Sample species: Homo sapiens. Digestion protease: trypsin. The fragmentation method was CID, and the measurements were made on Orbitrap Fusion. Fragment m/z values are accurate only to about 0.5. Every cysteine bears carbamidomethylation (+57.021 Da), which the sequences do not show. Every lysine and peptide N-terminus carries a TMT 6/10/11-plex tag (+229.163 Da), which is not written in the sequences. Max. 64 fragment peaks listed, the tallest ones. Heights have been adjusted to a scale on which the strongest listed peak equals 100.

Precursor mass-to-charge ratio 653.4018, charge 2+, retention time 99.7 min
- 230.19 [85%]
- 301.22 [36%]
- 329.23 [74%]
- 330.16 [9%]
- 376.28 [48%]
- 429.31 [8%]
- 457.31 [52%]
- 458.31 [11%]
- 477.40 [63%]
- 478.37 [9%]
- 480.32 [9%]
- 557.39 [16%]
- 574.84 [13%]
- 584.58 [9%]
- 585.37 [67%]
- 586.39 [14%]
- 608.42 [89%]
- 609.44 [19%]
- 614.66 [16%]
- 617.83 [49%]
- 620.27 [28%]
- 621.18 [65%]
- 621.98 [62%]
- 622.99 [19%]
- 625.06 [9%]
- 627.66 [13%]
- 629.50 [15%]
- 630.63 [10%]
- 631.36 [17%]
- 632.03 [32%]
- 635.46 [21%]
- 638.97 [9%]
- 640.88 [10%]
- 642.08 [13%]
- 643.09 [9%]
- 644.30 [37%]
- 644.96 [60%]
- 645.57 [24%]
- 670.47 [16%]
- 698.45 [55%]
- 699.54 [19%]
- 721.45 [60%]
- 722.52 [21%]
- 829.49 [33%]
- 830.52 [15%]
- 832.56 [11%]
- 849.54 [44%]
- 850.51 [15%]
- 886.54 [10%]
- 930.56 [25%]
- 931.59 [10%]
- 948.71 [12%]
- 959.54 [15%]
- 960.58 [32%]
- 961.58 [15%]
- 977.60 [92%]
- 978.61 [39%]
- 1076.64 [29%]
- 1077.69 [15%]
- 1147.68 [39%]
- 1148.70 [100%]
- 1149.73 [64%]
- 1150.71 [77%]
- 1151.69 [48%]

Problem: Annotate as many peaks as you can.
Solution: 301.22 -> a(1), 329.23 -> b(1), 376.28 -> y(1), 429.31 -> a(2), 457.31 -> b(2), 458.31 -> b(2) iso1, 477.40 -> y(2), 478.37 -> y(2) iso1, 557.39 -> a(3), 585.37 -> b(3), 586.39 -> b(3) iso1, 608.42 -> y(3), 609.44 -> y(3) iso1, 644.30 -> precursor-H2O^2, 670.47 -> a(4), 698.45 -> b(4), 699.54 -> b(4) iso1, 721.45 -> y(4), 722.52 -> y(4) iso1, 829.49 -> b(5), 830.52 -> b(5) iso1, 849.54 -> y(5), 850.51 -> y(5) iso1, 930.56 -> b(6), 931.59 -> b(6) iso1, 959.54 -> y(6)-H2O, 977.60 -> y(6), 978.61 -> y(6) iso1

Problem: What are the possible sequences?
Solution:
  VQQLMTK - 99%

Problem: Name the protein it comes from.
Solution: Eukaryotic translation initiation factor 4 gamma 3 (EIF4G3, O43432), residues 1014 to 1020.

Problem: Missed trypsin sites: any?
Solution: Missed sites: 0.